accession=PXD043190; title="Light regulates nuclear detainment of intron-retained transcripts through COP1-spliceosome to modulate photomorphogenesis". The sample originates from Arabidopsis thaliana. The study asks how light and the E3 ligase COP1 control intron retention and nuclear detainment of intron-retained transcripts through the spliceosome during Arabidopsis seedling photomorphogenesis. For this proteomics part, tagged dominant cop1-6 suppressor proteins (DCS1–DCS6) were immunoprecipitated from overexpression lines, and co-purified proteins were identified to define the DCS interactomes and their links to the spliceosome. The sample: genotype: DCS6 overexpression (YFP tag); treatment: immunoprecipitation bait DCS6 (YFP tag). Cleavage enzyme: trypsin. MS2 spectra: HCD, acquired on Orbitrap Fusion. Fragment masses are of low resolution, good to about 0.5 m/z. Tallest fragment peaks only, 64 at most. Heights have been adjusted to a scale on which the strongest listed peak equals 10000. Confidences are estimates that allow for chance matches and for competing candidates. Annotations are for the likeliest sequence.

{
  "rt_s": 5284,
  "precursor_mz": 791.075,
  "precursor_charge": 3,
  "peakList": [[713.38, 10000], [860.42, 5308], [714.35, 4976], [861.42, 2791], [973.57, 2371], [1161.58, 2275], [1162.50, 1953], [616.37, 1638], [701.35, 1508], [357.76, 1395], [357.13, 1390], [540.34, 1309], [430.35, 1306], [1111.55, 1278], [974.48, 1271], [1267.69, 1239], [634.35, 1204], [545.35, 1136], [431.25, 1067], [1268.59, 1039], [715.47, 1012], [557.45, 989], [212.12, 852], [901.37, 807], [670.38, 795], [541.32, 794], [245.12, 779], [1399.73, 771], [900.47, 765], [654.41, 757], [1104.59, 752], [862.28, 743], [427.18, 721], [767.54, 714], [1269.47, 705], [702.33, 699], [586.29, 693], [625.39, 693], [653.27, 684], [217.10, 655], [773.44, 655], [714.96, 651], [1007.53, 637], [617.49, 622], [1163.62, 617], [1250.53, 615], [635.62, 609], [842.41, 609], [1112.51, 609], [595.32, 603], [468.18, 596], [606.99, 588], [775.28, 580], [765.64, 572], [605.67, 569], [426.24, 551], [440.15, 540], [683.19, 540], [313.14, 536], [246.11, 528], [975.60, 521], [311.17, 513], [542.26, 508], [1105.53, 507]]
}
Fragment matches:
m/z 430.35: y4
m/z 545.35: y5
m/z 616.37: y6
m/z 713.38: y7
m/z 357.13: y7^2
m/z 860.42: y8
m/z 973.57: y9
m/z 1104.59: y10
m/z 1161.58: y11
m/z 557.45: b5
m/z 670.38: b6
m/z 900.47: b8
m/z 1111.55: b10
m/z 1267.69: b12
m/z 634.35: b12^2
m/z 426.24: b4-H2O
m/z 427.18: b4-NH3
m/z 540.34: b5-NH3
m/z 625.39: b12-H2O^2
m/z 617.49: y6 M+1
m/z 714.35: y7 M+1
m/z 861.42: y8 M+1
m/z 974.48: y9 M+1
m/z 1105.53: y10 M+1
m/z 1112.51: b10 M+1
m/z 1162.50: y11 M+1
m/z 1268.59: b12 M+1
Putative peptide: QAPFLLDDPNVGMLFPADAIAR [moderate]; else QAPFLLDDPNVGMIFPADAIAR [very weak]
The I/L forms fit the peaks equally well.
Neutral mass: 2370.203 Da